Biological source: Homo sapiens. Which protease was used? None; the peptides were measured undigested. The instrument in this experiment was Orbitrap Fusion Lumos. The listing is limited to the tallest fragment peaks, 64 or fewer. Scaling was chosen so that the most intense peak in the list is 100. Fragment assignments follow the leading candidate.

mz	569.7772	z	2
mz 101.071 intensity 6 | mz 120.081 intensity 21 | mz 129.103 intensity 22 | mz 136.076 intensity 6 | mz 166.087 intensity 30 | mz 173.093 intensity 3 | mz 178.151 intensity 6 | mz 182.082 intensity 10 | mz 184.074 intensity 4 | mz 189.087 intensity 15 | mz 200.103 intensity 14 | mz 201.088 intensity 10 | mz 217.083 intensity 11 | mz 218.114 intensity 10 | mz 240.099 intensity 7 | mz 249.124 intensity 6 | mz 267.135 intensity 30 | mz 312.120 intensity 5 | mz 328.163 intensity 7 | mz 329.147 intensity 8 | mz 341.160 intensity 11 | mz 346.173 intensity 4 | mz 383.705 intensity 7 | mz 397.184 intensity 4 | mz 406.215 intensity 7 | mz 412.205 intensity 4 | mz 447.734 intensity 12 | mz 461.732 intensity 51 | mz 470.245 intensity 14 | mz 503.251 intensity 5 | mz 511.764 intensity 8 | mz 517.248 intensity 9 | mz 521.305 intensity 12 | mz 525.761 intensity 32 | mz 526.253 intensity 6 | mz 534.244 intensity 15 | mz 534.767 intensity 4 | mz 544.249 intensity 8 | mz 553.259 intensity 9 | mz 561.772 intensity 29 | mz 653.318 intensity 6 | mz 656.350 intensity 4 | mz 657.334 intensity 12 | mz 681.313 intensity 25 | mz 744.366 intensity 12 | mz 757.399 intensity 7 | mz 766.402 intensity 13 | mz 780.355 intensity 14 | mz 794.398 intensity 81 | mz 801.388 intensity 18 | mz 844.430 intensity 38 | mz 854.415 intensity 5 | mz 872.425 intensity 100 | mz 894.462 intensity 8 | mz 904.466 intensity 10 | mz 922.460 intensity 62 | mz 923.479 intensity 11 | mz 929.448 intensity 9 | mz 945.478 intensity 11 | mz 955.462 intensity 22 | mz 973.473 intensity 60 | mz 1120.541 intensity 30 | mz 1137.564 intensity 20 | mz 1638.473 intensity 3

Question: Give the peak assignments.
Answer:
166.087 y1
267.135 y2
217.083 b2
544.249 b5
657.334 b6
744.366 b7
801.388 b8
872.425 b9
973.473 b10
249.124 y2-18
904.466 y9-18
854.415 b9-18
955.462 b10-18
189.087 a2
844.430 a9
945.478 a10
173.093 internal AT
120.081 F immonium

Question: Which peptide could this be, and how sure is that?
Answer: SEGNRISGATF
Certainty: 99%

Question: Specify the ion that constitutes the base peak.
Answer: m/z: 872.425 | Ion: b9 | Description: the first 9 residues (SEGNRISGA), charge 1+

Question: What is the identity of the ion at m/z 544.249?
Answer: The signal at m/z 544.249 is annotated b5: the first 5 residues (SEGNR), charge 1+.